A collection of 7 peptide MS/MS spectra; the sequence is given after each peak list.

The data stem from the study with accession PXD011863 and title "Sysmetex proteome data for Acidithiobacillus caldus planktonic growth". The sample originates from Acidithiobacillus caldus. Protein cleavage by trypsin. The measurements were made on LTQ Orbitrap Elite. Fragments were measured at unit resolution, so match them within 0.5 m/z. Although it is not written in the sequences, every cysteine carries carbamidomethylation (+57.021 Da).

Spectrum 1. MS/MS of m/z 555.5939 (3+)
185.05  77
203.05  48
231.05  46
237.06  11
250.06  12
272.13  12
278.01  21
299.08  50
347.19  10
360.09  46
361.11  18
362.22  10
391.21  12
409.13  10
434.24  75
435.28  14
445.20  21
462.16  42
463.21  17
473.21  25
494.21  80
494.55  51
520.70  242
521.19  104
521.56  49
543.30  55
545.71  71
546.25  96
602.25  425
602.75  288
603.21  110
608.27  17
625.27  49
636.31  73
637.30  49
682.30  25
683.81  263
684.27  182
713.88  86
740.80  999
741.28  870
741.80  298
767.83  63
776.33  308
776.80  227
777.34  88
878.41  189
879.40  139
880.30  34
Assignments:
520.70 → y8++
602.25 → y9++ +Y
683.81 → y10++ +Y
740.80 → y11++ +N
776.33 → y12++ +A
185.05 → b2 +IA
299.08 → b3 +N
462.16 → b4 +Y
625.27 → b5 +Y
682.30 → b6 +G
445.20 → b4-NH3
434.24 → a4
463.21 → b4 isotope
Match: IANYYGCMYTRPR (firm, 99%)
Precursor mass error: -0.0 ppm | Share of listed intensity explained: 42%

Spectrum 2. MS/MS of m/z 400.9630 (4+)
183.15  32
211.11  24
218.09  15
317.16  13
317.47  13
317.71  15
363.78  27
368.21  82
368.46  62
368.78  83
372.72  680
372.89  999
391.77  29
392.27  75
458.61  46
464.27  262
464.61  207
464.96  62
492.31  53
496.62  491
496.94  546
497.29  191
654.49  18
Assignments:
363.78 → y7++
368.78 → y10+++ +HQL
464.27 → y14+++
496.94 → y15+++ +P
211.11 → b2 +LP
497.29 → b6
372.89 → b8-H2O++
183.15 → a2
Match: LPGGTAHQLGAQHSAR (good, 90%)
Precursor mass error: -0.1 ppm | Share of listed intensity explained: 54%

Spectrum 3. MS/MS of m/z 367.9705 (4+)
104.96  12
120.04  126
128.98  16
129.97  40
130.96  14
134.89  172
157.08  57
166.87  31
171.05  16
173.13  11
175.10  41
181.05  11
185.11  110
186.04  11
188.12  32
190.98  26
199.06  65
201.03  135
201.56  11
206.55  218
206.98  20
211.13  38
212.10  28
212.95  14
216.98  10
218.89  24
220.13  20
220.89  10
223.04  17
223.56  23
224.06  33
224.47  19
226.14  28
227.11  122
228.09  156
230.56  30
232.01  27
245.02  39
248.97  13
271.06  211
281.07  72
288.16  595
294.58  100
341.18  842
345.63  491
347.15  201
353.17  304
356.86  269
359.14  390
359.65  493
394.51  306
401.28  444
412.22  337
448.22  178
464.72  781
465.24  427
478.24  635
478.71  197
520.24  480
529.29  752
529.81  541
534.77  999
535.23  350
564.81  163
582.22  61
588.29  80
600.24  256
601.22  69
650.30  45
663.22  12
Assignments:
175.10 → y1 +R
288.16 → y2 +L
401.28 → y3 +L
201.03 → y3++
464.72 → y7++
529.29 → y8++ +E
353.17 → y8+++
564.81 → y9++ +A
228.09 → b2 +RA
341.18 → b3 +L
412.22 → b4 +A
206.55 → b4++
478.24 → b8++
534.77 → b9++ +I
356.86 → b9+++
157.08 → y1-H2O
211.13 → b2-NH3
271.06 → b5++ or y2-NH3
Match: RALAEEREILLR (firm, 99%)
Precursor mass error: +0.5 ppm | Share of listed intensity explained: 54%

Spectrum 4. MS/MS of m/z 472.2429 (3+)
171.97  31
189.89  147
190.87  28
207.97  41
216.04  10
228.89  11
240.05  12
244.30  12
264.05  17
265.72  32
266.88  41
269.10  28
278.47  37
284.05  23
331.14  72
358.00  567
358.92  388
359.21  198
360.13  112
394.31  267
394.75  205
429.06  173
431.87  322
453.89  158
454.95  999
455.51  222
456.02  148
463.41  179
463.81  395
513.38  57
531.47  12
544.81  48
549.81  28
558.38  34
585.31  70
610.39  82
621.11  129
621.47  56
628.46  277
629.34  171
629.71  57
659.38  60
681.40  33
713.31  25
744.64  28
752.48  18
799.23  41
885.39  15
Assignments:
331.14 → y2 +RR
265.72 → y4++ +QA
659.38 → y5 +E
394.31 → y6++ +Q
544.81 → y9++ +EGD
628.46 → b6
885.39 → b8 +QE
621.11 → b11++ +QAR
610.39 → b6-H2O
Match: AVREGDQEQARR (good, 90%)
Precursor mass error: -0.3 ppm | Share of listed intensity explained: 16%

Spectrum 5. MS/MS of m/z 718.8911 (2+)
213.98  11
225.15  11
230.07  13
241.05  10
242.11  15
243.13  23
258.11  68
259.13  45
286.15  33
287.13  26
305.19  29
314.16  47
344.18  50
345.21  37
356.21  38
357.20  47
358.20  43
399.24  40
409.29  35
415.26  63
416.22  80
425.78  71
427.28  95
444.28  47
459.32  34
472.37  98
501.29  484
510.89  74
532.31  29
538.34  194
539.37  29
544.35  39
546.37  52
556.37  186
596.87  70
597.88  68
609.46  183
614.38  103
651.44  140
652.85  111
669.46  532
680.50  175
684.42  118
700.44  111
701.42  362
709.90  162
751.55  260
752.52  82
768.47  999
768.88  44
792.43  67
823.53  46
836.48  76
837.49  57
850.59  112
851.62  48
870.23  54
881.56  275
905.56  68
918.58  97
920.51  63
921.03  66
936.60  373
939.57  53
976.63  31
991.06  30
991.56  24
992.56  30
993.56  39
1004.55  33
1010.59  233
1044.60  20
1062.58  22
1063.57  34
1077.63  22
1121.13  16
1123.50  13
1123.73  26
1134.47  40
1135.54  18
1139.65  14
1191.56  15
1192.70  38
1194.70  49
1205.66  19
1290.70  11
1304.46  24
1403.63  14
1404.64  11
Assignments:
444.28 → y4
501.29 → y5 +G
614.38 → y6 +I
768.47 → y8 +PG
881.56 → y9 +L
1010.59 → y10 +E
1123.73 → y11 +L
1194.70 → y12 +A
243.13 → b2 +EI
314.16 → b3 +A
427.28 → b4 +L
556.37 → b5 +E
669.46 → b6 +L
823.53 → b8 +PG
936.60 → b9 +I
1205.66 → b12 +GPD
992.56 → y10-H2O
225.15 → b2-H2O
409.29 → b4-H2O
538.34 → b5-H2O
651.44 → b6-H2O
918.58 → b9-H2O
286.15 → a3
399.24 → a4
709.90 → precursor-H2O++
Match: EIALELPGIGPDGR (firm, 99%)
Precursor mass error: +0.4 ppm | Share of listed intensity explained: 53%

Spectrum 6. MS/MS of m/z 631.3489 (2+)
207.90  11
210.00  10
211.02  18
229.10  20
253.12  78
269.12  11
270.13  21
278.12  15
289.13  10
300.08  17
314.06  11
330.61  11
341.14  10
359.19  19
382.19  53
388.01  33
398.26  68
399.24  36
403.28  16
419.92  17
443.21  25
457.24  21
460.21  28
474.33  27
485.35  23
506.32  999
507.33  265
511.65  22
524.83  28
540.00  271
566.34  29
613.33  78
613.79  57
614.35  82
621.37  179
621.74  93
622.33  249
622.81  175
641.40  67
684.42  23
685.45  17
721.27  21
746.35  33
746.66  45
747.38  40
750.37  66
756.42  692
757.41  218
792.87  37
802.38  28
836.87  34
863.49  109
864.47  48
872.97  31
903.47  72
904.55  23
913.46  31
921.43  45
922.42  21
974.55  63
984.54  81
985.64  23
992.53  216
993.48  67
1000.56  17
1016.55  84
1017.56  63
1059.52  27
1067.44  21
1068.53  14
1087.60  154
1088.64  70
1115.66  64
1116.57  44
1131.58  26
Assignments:
506.32 → y4
621.37 → y5 +D
750.37 → y6 +E
863.49 → y7 +I
992.53 → y8 +E
270.13 → b2 +IR
399.24 → b3 +E
641.40 → b5 +IE
756.42 → b6 +D
903.47 → b7 +F
1016.55 → b8 +L
1087.60 → b9 +A
229.10 → y2-NH3
974.55 → y8-H2O
1131.58 → y9-NH3
253.12 → b2-NH3
382.19 → b3-NH3
622.33 → precursor-H2O++
507.33 → y4 isotope
757.41 → b6 isotope
864.47 → y7 isotope
904.55 → b7 isotope
993.48 → y8 isotope
1017.56 → b8 isotope
1088.64 → b9 isotope
Match: IREIEDFLAR (firm, 99%)
Precursor mass error: +0.5 ppm | Share of listed intensity explained: 67%

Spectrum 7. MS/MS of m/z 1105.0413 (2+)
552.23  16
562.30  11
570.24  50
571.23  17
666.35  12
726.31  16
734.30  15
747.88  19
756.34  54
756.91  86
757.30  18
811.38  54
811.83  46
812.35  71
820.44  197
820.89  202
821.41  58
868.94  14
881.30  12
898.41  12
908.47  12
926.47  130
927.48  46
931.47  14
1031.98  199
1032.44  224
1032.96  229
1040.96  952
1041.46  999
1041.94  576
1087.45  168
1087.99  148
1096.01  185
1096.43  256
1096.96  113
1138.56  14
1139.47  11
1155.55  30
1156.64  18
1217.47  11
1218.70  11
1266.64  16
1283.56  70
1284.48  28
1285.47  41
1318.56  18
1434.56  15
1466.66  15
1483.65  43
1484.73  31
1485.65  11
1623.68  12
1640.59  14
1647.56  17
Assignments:
1155.55 → y10
1283.56 → y11 +Q
1483.65 → y13 +AE
820.89 → y14++ +R
570.24 → b5
926.47 → b8 +RAE
1032.44 → b18++
811.38 → y14-H2O++
1096.01 → precursor-H2O++
571.23 → b5 isotope
927.48 → b8 isotope
1156.64 → y10 isotope
1284.48 → y11 isotope
1484.73 → y13 isotope
Match: HGFIDRAEQYTNSQGTTRK (good, 90%)
Precursor mass error: +0.4 ppm | Share of listed intensity explained: 20%